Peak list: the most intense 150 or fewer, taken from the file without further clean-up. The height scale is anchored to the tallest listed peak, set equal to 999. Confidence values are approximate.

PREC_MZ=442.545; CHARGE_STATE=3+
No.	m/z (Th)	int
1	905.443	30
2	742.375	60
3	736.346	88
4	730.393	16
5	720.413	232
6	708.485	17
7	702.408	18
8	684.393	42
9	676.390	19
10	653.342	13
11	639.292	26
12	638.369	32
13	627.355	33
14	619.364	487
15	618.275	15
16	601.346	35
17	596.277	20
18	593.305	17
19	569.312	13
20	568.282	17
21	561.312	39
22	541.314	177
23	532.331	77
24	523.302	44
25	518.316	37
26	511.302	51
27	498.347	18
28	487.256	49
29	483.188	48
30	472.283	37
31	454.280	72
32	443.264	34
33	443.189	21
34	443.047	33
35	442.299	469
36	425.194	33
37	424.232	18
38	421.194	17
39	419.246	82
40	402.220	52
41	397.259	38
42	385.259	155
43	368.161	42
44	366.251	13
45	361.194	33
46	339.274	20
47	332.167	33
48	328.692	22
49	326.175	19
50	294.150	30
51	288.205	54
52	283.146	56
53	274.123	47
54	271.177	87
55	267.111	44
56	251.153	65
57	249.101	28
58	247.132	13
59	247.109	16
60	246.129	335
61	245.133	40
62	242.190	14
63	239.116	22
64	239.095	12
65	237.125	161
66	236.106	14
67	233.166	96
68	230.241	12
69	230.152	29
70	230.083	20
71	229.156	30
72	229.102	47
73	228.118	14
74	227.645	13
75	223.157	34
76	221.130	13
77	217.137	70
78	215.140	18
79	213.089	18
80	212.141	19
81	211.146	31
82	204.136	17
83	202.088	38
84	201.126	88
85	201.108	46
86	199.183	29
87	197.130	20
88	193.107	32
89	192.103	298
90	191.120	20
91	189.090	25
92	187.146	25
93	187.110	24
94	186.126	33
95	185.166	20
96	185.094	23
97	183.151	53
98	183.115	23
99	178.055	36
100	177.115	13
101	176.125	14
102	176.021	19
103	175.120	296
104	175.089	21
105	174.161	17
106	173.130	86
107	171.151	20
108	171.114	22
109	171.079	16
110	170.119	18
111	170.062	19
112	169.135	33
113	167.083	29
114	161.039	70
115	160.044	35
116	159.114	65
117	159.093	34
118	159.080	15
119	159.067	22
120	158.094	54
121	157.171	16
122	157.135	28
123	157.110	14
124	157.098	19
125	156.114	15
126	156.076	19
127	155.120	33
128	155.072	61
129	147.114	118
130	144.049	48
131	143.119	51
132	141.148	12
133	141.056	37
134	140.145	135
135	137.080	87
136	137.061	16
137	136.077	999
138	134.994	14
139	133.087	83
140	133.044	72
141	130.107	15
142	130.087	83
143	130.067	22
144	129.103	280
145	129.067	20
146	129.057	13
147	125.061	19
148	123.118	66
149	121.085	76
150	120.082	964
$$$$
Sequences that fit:
1) C(cam)IFYDTEHLK | almost certain
Modifications: carbamidomethylation on C1; Molecular formula: C60H88N14O18S; Calculated mass: 1324.6122 Da; Source protein: WD repeat-containing protein 44 (WDR44, Q5JSH3); Organism: Homo sapiens; Observed mass: 1324.613 Da; Residues the ladder does not order: C1-I2, T6-E7, H8-L9
Peak annotations: y1 = 147.114, y3 = 397.259, y5 = 627.355, y6 = 742.375, y7 = 905.443, b2 = 274.123, b3 = 421.194, y1-H2O = 129.103, y1-NH3 = 130.087, y2-H2O = 242.190, a1 = 133.044, a2 = 246.129, int. TEH = 368.161, int. DTEH = 483.188, imm F = 120.082, imm Y = 136.077, imm F+i = 121.085, y1-H2O+i = 130.107, imm Y+i = 137.080, a2+i = 247.132

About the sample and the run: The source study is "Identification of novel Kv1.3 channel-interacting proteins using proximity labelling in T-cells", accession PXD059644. Sample from Homo sapiens. Sample details: strain: Jurkat clone E6-1; material: cells; medium: RPMI-1640 with 10% FBS. The protease used was trypsin. MS instrument: Q Exactive. Fragment m/z values are singly charged equivalents where a charge could be assigned, and as recorded otherwise.